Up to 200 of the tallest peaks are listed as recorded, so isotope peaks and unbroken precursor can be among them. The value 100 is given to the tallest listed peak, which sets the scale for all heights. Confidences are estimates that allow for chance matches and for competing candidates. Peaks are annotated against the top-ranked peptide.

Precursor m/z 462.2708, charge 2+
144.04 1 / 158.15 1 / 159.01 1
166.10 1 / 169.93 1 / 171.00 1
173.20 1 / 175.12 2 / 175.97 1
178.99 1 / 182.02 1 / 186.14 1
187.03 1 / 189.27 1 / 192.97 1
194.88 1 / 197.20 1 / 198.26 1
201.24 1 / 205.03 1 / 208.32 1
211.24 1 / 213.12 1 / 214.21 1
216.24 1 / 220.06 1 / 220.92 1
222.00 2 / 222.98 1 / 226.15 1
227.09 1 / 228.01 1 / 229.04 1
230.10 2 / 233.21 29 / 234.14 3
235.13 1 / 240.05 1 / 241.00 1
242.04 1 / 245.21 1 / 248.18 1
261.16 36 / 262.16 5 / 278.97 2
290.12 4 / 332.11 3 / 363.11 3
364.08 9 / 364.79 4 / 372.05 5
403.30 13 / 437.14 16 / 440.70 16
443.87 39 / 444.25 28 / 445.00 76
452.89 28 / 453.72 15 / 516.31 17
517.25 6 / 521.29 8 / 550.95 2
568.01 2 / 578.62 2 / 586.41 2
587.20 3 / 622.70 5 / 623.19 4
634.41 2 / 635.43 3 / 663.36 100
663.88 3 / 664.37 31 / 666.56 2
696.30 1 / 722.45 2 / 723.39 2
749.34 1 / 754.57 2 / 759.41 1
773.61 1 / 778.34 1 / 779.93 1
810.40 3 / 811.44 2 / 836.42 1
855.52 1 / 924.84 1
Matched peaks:
y5	663.36
b2	261.16
a2	233.21
y4	516.31
y3	403.30
b4	521.29
y4 M+1	517.25
y2	290.12
y5²⁺	332.11
y6	810.40
b5	634.41
Best candidate: LFFILDR
Certainty: 99%
Elemental formula: C46H70N10O10
Precursor error: -0.6 ppm
Cleavages seen: 5 of 6
Protein match: General transcription and DNA repair factor IIH subunit TFB6 (TFB6, Q08816)
Residues: 260-266
Protein's organism: Saccharomyces cerevisiae

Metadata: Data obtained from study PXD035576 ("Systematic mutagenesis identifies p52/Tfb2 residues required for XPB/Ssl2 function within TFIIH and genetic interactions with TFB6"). Organism: Saccharomyces cerevisiae. The digest was prepared with trypsin. Instrument of acquisition: Orbitrap Eclipse. Low-resolution MS/MS; allow 0.5 m/z on fragment masses.